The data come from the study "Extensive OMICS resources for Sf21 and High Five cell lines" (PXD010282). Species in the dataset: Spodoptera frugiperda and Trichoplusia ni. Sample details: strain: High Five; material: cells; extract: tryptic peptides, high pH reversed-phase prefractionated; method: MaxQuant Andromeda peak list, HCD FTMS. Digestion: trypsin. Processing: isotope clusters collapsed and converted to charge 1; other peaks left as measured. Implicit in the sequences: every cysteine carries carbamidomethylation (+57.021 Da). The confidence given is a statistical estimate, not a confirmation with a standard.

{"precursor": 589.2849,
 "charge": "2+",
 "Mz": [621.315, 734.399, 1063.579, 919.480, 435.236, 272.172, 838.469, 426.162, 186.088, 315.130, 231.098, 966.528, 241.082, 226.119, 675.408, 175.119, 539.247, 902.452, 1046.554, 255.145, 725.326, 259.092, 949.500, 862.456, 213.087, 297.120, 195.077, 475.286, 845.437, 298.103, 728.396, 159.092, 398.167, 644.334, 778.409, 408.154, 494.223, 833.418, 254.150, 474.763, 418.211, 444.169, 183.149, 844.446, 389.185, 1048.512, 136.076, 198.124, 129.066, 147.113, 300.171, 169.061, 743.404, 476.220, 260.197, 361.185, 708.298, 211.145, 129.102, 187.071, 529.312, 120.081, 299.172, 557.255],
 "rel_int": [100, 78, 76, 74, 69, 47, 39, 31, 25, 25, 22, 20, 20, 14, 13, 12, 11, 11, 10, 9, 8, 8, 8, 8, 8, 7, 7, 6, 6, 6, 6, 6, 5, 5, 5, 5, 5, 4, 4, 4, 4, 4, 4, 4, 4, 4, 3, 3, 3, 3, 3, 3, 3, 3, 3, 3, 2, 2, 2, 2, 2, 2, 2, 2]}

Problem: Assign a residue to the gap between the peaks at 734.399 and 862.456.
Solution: Gap of 128.057 observed, consistent with residue mass 128.059 for glutamine (Q).

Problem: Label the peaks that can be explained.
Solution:
621.315	y4
734.399	y5
919.480	y7
435.236	y3
272.172	y2
426.162	b4-H2O
186.088	GQ internal
315.130	EGQ internal
231.098	a2
241.082	b2-H2O
175.119	y1
539.247	b5-H2O
902.452	y7-NH3
255.145	y2-NH3
725.326	b6-H2O
259.092	b2
862.456	y6
297.120	EGQ-H2O internal
845.437	y6-NH3
298.103	b3-H2O
159.092	imm. W
418.211	y3-NH3
444.169	b4
1048.512	y8
136.076	imm. Y
300.171	LW internal
169.061	EG-H2O internal
187.071	EG internal
299.172	GQL internal
557.255	b5

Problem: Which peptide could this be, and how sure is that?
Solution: EEGQLWYPR, probability 99%